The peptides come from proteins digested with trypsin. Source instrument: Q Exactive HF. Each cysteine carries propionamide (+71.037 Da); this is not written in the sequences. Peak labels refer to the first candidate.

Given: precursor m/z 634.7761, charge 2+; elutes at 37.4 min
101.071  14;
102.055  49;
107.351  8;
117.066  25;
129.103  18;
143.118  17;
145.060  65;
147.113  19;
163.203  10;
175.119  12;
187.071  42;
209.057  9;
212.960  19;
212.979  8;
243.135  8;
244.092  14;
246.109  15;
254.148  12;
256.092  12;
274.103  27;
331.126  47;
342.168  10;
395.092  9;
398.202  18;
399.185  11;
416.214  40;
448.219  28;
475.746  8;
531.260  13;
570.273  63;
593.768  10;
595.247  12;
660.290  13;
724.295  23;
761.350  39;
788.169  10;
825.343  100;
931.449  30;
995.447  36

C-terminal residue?
Lysine, i.e. K.

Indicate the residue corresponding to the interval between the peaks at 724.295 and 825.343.
The match is threonine (T): gap 101.048, residue mass 101.048.

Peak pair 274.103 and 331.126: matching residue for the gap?
The interval measures 57.023 and matches glycine (G), residue mass 57.021.

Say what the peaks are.
y(1) 147.113, y(3) 448.219, y(5) 724.295, y(6) 825.343, y(8) 995.447, b(2) 145.060, b(3) 274.103, b(4) 331.126, y(1)-18 129.103, y(6)-64 761.350, y(8)-64 931.449, b(3)-18 256.092, a(2) 117.066, a(3) 246.109, internal GE 187.071, internal GEG 244.092, immonium E 102.055

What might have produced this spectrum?
SGEGITEM[Oxidation]WDK - 0.99